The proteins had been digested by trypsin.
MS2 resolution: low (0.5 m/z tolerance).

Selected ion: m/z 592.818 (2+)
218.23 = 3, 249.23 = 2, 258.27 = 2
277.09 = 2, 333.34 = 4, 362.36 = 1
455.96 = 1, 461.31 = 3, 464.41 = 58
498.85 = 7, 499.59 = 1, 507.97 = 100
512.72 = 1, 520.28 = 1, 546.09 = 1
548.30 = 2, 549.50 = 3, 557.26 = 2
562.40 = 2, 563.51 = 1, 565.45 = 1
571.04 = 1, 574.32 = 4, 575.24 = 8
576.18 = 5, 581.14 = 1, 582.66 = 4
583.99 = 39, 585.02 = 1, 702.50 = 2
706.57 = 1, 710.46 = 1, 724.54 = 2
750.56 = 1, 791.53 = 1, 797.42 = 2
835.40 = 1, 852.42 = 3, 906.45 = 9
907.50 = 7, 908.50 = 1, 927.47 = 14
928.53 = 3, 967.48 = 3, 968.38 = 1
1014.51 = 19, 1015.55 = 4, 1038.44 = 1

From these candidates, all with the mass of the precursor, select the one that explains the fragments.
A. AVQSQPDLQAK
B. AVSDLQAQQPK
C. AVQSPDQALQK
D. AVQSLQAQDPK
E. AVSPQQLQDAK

E, i.e. AVSPQQLQDAK.

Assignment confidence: 0.99
Peak labels: 507.97 [y9²⁺], 464.41 [y8²⁺], 583.99 [p-H2O²⁺], 1014.51 [y9], 927.47 [y8], 498.85 [y9-H2O²⁺], 574.32 [y5], 333.34 [y3], 1015.55 [y9+i], 967.48 [b9], 852.42 [b8], 218.23 [y2], 461.31 [y4], 928.53 [y8+i], 258.27 [b3], 702.50 [y6], 968.38 [b9+i]